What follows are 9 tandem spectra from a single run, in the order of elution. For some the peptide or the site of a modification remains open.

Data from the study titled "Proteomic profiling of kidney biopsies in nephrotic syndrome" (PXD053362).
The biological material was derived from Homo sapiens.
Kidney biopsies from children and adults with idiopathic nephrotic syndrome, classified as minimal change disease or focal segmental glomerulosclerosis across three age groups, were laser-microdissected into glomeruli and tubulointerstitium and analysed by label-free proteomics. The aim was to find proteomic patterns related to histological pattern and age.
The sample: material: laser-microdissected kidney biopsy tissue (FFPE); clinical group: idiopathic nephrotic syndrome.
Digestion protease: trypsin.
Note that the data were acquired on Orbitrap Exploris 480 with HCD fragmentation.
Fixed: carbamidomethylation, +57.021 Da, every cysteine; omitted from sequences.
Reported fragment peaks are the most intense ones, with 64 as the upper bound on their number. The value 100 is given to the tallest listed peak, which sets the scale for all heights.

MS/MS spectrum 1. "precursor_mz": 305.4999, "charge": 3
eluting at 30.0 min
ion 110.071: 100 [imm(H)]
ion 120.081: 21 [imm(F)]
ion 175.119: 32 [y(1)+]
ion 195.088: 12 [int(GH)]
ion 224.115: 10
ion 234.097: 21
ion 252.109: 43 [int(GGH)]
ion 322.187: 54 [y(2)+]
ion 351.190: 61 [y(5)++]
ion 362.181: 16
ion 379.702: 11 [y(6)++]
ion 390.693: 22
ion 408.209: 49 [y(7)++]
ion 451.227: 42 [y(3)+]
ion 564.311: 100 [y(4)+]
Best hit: VGGHLEFR
Confidence: 0.99
Error: +1.0 ppm; Residues the ladder does not order: none

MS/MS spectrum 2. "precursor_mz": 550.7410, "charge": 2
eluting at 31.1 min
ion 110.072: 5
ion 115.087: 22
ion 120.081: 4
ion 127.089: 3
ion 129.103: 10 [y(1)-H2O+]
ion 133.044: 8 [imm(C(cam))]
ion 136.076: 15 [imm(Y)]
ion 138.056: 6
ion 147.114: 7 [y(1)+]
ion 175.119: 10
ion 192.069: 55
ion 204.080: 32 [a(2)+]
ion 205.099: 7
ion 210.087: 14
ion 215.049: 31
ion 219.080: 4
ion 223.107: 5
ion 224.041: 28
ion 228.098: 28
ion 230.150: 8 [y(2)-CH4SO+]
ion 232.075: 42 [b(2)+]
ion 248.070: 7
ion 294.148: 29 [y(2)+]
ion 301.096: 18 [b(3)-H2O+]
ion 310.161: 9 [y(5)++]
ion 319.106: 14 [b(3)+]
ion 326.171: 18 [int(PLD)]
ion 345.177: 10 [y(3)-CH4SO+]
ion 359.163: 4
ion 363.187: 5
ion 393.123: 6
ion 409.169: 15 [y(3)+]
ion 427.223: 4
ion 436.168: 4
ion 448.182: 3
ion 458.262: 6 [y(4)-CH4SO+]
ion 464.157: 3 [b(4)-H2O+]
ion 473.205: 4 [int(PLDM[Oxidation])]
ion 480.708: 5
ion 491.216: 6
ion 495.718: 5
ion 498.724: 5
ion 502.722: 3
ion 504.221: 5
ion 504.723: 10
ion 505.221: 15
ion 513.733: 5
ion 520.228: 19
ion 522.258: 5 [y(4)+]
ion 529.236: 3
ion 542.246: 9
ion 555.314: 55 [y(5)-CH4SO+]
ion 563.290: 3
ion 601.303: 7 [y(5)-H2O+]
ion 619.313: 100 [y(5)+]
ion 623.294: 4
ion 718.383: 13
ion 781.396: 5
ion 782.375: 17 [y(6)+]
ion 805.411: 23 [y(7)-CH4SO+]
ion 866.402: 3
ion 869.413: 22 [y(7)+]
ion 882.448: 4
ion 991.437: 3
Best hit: ACSYPLDM[Oxidation]K
Confidence: 0.99
Error: -0.3 ppm; Residues the ladder does not order: A1-C2

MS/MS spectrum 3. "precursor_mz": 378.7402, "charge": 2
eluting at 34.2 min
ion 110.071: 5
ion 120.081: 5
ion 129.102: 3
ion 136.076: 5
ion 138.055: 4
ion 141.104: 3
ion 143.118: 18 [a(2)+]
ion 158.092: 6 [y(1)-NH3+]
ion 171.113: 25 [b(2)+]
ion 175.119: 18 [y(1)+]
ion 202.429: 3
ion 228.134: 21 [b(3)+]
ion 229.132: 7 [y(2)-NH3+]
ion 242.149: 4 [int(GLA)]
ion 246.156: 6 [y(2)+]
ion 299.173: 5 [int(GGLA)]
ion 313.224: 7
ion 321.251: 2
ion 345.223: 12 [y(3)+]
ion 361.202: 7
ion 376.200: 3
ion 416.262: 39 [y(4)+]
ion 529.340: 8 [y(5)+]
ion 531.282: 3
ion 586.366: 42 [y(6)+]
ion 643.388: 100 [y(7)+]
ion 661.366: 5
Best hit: LGGLAVAR
Confidence: 0.99
Error: +0.6 ppm; Residues the ladder does not order: none

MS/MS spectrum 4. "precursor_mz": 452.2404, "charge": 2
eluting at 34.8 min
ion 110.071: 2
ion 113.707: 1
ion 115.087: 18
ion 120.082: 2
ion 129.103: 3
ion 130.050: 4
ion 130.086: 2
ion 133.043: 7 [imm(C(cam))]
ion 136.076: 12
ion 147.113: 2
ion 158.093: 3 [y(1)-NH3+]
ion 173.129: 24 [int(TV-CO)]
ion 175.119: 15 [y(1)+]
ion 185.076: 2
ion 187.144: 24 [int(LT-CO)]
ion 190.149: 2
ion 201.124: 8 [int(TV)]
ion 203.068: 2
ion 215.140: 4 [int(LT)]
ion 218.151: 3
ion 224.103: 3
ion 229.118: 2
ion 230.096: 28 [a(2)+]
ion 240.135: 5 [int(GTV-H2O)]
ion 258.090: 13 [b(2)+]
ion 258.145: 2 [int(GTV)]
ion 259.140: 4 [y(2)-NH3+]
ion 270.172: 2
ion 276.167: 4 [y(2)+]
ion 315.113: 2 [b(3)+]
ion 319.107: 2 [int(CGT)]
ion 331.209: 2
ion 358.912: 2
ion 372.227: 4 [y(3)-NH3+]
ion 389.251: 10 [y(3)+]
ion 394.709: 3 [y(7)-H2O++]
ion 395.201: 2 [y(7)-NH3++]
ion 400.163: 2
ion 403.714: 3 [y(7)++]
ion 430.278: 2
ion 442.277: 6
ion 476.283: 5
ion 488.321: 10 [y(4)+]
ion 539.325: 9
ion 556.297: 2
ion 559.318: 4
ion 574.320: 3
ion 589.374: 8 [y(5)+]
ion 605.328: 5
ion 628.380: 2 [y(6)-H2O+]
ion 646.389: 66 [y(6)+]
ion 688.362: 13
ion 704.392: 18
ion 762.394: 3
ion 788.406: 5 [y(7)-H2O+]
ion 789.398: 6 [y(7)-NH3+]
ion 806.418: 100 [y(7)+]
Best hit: PCGTVLTR
Confidence: 0.99
Error: +2.1 ppm; Residues the ladder does not order: none

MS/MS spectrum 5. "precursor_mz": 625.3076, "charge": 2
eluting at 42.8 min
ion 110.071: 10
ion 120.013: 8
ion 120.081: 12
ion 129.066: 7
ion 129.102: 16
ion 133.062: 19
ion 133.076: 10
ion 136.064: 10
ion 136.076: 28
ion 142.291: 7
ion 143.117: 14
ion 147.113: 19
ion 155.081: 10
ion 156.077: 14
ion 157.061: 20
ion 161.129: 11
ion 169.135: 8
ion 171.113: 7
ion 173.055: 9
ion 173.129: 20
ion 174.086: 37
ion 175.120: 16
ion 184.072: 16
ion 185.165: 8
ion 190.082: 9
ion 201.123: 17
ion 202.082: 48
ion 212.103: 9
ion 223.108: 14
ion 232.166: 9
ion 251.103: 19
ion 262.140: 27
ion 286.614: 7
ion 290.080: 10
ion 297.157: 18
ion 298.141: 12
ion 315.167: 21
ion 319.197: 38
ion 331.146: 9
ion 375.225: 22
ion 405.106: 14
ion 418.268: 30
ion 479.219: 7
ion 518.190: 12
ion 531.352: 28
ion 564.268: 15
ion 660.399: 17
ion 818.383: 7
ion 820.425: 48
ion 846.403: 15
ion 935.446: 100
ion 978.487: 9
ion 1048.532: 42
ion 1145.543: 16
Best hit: unknown

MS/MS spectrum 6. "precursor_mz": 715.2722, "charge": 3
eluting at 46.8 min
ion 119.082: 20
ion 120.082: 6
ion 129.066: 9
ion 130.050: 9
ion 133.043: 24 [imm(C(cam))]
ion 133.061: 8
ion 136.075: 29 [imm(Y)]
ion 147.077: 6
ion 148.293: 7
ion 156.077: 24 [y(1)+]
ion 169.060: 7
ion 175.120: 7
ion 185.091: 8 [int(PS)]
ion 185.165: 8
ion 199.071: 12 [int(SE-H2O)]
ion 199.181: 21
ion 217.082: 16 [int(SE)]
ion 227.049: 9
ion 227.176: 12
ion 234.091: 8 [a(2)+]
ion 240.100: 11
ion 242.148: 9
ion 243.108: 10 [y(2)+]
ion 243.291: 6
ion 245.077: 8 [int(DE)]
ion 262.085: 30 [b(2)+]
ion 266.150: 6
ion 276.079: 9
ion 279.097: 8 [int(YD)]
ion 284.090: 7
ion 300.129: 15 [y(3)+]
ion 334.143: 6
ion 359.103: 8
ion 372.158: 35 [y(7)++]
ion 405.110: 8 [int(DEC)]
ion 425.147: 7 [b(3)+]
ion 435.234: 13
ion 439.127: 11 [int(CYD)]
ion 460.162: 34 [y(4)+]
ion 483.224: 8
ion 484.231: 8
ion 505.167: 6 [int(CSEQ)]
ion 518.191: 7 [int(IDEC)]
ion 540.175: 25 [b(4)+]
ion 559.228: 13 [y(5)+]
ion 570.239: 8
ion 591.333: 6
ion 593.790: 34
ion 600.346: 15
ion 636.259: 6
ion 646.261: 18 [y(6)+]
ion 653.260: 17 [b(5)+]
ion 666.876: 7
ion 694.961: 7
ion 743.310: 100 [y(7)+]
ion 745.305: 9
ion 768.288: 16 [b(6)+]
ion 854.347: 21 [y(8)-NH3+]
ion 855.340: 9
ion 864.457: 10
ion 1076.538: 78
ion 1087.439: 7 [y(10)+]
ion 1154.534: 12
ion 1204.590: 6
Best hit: TCYDIDECSEQPSVCGSH
Confidence: 0.99
Error: +0.9 ppm; Residues the ladder does not order: T1-C2, E7-C8, S9-Q11

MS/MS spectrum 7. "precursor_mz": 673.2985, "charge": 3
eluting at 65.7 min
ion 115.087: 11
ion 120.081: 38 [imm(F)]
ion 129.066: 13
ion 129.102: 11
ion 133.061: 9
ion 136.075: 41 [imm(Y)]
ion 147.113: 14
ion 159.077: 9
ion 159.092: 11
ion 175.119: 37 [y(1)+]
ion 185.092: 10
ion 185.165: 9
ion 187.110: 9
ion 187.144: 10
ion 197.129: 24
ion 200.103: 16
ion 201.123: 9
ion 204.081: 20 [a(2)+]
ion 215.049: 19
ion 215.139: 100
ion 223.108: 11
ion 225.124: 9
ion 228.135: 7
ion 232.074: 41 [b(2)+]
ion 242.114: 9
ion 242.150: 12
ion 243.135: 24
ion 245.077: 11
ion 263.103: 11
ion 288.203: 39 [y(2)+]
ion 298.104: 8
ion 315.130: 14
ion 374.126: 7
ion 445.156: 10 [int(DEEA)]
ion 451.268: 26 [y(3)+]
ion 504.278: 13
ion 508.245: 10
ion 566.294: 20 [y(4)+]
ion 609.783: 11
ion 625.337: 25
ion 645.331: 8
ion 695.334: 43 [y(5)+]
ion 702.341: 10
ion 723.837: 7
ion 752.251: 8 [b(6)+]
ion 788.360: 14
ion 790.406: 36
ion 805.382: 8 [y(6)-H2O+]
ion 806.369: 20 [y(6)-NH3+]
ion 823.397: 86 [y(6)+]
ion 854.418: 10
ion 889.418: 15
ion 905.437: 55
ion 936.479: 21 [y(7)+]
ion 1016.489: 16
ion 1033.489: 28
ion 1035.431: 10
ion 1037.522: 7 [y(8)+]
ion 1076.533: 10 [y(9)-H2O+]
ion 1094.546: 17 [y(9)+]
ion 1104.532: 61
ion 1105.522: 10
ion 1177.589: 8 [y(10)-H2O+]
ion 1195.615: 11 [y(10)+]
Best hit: ACFDEEATGTIQEDYLR
Confidence: 0.99
Error: +0.1 ppm; Residues the ladder does not order: A1-C2, F3-E6

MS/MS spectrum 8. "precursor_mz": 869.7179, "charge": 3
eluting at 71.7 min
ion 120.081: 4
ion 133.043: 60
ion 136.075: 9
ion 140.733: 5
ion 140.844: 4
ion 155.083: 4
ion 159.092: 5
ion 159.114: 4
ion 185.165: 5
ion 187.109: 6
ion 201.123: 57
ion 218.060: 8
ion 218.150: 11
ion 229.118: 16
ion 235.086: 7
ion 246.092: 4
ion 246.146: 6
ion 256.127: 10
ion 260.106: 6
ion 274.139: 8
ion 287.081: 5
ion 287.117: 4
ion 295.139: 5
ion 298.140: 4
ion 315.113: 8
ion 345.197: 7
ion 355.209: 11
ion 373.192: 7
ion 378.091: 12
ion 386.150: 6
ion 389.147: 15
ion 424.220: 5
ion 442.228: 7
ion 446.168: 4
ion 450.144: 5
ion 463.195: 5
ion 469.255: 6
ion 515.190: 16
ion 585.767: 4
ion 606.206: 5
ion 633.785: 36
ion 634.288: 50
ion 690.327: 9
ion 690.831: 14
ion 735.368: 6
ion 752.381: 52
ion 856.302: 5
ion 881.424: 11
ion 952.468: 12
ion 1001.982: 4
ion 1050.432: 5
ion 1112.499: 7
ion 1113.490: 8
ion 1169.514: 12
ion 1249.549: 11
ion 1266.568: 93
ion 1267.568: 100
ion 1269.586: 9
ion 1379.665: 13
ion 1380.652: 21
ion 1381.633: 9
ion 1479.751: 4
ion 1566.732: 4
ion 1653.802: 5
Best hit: no confident match

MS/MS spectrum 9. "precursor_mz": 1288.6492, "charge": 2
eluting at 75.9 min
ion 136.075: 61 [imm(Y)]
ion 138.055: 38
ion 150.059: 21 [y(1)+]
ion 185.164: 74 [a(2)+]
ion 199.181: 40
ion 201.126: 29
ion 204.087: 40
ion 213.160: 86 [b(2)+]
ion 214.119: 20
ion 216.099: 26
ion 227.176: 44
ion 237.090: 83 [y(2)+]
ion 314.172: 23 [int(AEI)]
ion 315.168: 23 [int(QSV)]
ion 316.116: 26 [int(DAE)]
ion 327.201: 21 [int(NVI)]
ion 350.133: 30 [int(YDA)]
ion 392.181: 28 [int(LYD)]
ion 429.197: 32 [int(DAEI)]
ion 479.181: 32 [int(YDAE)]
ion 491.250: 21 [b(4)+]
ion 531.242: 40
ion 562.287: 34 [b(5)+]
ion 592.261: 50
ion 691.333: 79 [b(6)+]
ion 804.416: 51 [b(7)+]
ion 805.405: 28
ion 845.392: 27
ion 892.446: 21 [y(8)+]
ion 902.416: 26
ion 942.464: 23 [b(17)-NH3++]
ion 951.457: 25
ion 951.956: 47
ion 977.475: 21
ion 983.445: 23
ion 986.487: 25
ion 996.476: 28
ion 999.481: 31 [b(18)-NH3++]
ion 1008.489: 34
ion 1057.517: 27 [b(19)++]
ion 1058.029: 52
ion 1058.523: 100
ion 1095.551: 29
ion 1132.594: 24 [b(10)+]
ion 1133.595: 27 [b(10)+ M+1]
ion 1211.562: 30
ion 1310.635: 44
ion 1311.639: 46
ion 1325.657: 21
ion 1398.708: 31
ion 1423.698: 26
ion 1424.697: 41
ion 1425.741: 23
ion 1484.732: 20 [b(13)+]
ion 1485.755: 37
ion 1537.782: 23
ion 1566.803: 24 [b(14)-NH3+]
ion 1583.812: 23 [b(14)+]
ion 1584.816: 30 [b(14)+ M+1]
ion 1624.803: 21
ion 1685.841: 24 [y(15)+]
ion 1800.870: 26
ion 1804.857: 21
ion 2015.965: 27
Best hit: VLYDAEISQIHQSVTDTNVILSM
Confidence: 0.99
Error: -0.0 ppm; Residues the ladder does not order: V1-L2, Y3-D4, Q9-I10, H11-S13, D16-V19